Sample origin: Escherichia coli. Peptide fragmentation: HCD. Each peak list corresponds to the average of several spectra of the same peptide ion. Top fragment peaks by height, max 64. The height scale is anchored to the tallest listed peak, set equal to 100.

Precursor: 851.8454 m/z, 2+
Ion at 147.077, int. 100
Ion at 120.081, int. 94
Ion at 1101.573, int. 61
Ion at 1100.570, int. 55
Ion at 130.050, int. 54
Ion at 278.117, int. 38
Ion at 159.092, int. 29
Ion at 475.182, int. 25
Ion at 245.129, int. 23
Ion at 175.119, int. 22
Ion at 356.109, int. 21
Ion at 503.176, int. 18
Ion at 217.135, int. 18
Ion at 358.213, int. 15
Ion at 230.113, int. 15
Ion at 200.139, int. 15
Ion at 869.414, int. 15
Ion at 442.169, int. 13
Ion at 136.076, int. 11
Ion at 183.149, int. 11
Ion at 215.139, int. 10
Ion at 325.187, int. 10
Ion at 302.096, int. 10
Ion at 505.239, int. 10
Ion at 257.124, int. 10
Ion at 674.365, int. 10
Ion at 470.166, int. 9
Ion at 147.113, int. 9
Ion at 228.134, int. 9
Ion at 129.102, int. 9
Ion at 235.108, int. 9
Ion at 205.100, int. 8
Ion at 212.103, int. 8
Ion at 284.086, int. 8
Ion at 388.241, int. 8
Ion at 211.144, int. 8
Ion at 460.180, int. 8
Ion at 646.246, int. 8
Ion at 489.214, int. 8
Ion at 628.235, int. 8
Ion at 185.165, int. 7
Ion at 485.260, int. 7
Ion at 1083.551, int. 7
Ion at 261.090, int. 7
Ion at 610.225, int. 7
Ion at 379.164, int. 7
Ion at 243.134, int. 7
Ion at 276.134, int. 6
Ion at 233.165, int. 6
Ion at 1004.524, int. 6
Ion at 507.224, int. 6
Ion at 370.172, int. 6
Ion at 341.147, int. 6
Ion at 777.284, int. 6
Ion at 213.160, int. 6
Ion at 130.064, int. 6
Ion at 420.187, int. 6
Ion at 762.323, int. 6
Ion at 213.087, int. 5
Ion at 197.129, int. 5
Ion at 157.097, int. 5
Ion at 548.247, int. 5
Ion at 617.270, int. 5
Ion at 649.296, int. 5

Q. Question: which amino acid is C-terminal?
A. Glutamine (Q)

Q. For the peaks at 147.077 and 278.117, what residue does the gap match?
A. With a residue mass of 131.040, methionine (M) matches the gap of 131.040.

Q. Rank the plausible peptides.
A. EGDWSAMSGFQQTMQ - very high, 99%

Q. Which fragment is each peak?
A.
F immonium 120.081
y1-17 130.050
y1 147.077
W immonium 159.092
int GF 205.100
int QT-18 212.103
int QT 230.113
int QQ 257.124
y2-17 261.090
int FQ 276.134
y2 278.117
b3-18 284.086
b3 302.096
y3 379.164
int SGFQ 420.187
int DWSA 460.180
b4-18 470.166
y4-18 489.214
int FQQT 505.239
y4 507.224
y5-18 617.270
b6-18 628.235
b6 646.246
b7 777.284

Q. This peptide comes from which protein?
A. Lactose operon repressor (lacI, P03023), residues 217 to 231.

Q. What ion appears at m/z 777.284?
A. That's b7 at m/z 777.284, in other words the first 7 residues (EGDWSAM), charge 1+.